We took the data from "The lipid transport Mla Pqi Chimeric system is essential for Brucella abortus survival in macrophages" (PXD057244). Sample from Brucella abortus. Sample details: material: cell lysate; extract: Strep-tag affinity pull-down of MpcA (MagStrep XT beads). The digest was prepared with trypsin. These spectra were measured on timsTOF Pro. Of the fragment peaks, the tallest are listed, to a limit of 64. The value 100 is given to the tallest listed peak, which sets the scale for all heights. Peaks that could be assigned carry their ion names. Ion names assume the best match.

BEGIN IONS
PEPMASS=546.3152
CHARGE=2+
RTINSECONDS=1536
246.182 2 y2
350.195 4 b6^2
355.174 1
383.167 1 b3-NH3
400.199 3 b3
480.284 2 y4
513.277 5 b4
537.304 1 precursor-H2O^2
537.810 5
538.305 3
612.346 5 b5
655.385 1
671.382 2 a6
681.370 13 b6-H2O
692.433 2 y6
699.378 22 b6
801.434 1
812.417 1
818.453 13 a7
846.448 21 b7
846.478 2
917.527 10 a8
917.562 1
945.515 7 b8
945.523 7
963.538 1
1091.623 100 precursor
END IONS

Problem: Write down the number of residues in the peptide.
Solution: 9 amino acid residues.

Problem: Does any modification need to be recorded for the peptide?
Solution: The answer is no.

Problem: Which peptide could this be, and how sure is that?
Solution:
  RNEIVSFVK [0.99]